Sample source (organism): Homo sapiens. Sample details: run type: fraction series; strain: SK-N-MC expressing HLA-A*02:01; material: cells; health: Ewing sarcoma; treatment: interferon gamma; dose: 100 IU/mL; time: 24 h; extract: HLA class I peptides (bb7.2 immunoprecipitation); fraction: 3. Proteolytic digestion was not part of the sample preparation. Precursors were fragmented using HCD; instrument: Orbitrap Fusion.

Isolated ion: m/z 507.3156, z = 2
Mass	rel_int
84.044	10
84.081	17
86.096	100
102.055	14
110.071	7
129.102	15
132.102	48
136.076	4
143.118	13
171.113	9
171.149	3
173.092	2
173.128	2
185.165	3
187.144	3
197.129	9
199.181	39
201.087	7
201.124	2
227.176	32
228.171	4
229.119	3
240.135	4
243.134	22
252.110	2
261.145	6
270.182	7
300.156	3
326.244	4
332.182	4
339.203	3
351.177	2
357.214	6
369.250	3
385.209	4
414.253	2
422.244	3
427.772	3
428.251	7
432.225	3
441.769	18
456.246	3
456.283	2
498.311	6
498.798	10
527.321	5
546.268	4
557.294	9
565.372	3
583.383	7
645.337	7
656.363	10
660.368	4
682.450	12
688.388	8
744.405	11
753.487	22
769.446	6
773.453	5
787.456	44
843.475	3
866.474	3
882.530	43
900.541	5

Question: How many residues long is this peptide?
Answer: Residue count: 9.

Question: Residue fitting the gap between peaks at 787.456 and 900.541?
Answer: Delta = 113.085; match: leucine or isoleucine (L/I) (residue mass 113.084).

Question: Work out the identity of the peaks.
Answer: y1 +L (132.10) | y2 +E (261.15) | y3 +A (332.18) | y6 +KEV (688.39) | y7 +V (787.46) | y8 +L (900.54) | b2 +LL (227.18) | b3 +V (326.24) | b5 +KE (583.38) | b6 +V (682.45) | b7 +A (753.49) | b8 +E (882.53) | b8++ (441.77) | y2-H2O (243.13) | y7-H2O (769.45) | b5-H2O (565.37) | a2 (199.18) | prec-H2O++ (498.31) | prec-NH3++ (498.80) | int AE-CO (173.09) | int AE (201.09) | int EV-CO (201.12) | int VK (228.17) | int EV (229.12) | int EVA (300.16) | int VKE-H2O (339.20) | int VKE (357.21) | int KEVA (428.25) | int VKEV (456.28) | imm E-H2O (84.04) | imm K-NH3 (84.08) | imm L/I (86.10) | imm E (102.06)

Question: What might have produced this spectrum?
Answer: LLVKEVAEL
Estimated probability: 99%
Likely also present: GLVVVNHYL, 2+, precursor 507.29. Ions: b2 (171.11) | b3 (270.18) | b4 (369.25) | y3 (432.23) | y4 (546.27) | y5 (645.34) | y6 (744.41) | y7 (843.48)